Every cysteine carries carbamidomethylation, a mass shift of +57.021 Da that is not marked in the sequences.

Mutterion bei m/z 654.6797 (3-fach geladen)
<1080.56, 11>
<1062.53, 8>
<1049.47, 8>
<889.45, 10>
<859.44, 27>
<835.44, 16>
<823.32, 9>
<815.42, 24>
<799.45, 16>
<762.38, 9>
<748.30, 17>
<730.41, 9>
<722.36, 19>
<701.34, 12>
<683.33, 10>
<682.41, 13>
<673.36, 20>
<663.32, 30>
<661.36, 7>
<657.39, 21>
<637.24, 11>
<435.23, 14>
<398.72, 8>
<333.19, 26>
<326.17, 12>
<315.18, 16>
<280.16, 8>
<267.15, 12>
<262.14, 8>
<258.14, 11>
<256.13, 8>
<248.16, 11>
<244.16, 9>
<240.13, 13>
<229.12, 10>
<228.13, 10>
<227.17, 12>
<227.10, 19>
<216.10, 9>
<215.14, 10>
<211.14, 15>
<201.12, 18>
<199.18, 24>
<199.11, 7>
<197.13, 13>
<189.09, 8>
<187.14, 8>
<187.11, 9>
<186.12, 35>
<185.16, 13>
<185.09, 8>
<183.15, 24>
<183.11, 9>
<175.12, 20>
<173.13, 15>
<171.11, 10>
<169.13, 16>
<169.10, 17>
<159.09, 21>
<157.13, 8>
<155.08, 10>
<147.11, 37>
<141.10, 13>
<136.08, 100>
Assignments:
147.11 y1+
248.16 y2+
657.39 y6+
815.42 y15++
186.12 b2+
333.19 b3+
169.10 b2-NH3+
315.18 b3-H2O+
256.13 int. PAS
First choice: GKFPASFFNTHAPIAQTK (probable, 90%)
PTMs: none | Chemical formula: C92H136N24O24 | Theoretical neutral mass: 1961.0159 Da | Precursor error: +0.7 ppm | Share of listed intensity explained: 20% | Protein match: Zgc:136872 (LOC115565930, A0A671WMB8) | Residues: 480-497 | Organism: Sparus aurata

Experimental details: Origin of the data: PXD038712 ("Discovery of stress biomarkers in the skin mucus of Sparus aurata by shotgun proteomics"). The sample is from Sparus aurata. Sample conditions: material: skin mucus; treatment: hypoxia. Peptides were produced with trypsin as the protease. Mass spectrometer: Q Exactive.